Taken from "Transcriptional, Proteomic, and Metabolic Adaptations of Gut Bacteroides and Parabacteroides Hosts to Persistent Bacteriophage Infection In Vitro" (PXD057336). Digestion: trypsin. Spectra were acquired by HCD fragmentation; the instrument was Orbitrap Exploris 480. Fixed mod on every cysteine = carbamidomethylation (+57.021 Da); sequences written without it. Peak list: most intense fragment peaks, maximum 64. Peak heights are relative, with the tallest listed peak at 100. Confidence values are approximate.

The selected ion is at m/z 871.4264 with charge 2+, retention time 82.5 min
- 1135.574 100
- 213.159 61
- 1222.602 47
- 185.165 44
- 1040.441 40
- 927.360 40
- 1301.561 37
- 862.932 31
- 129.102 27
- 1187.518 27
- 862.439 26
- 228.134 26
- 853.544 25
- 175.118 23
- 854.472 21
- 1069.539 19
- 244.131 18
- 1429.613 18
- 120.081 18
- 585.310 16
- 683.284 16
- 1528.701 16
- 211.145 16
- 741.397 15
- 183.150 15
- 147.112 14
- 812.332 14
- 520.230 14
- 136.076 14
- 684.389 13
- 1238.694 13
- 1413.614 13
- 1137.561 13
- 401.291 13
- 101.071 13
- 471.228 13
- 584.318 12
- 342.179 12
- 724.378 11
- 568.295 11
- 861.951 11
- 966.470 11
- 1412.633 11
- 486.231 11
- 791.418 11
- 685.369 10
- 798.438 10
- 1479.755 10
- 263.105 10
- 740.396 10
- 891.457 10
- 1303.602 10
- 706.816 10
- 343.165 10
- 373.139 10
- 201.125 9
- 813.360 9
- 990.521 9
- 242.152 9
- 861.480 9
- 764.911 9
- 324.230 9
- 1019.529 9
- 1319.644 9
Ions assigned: 101.071: immonium Q, 120.081: immonium F, 136.076: immonium Y, 175.118: y1, 185.165: a2, 213.159: b2, 342.179: VQN internal, 520.230: y4, 683.284: y5, 812.332: y6, 927.360: y7, 1040.441: y8, 1187.518: y9, 1301.561: y10, 1429.613: y11, 1528.701: y12
Hits:
1) VIVQNFIDEYCQGR via the M+1 peak (prob. 0.90)
Modified residues: only the fixed ones
Explained intensity: 35%
Cleavages seen: 10 of 13
Neutral mass: 1740.838 Da (M+1 peak)
Residues the ladder does not order: V1-I2, C11-G13